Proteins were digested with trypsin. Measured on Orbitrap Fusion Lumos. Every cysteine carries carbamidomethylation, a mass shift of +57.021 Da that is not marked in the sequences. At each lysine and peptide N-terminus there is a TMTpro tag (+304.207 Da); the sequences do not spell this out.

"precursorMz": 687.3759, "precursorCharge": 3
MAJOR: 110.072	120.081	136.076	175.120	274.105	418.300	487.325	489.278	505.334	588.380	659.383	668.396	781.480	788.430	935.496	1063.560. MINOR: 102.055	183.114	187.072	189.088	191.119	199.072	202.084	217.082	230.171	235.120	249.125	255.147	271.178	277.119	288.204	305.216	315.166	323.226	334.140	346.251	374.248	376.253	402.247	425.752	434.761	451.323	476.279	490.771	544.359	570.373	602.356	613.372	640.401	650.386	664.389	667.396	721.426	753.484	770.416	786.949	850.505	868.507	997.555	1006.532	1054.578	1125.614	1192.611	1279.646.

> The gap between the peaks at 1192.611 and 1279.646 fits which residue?
The difference is 87.035, which corresponds to serine (S), residue mass 87.032.

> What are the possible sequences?
LSYISEGAFEGLSNLR
Match confidence: 0.99

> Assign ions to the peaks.
102.055  imm E
120.081  imm F
136.076  imm Y
175.120  y1
187.072  int(EG)
189.088  int(SE-28)
199.072  int(SE-18)
202.084  int(SN)
217.082  int(SE)
249.125  int(FE-28)
271.178  y2-17
274.105  int(SEG)
277.119  int(FE)
288.204  y2
305.216  intact tag
315.166  int(LSN)
334.140  int(FEG)
402.247  y3
418.300  b1
487.325  b2-18
489.278  y4
505.334  b2
640.401  a3
650.386  b3-18
659.383  y6
668.396  b3
753.484  a4
770.416  y7-18
781.480  b4
788.430  y7
850.505  b5-18
868.507  b5
935.496  y8
997.555  b6
1006.532  y9
1054.578  b7
1063.560  y10
1125.614  b8
1192.611  y11
1279.646  y12

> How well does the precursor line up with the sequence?
The calculated value is m/z 687.3710, and the resulting error is +7.2 ppm.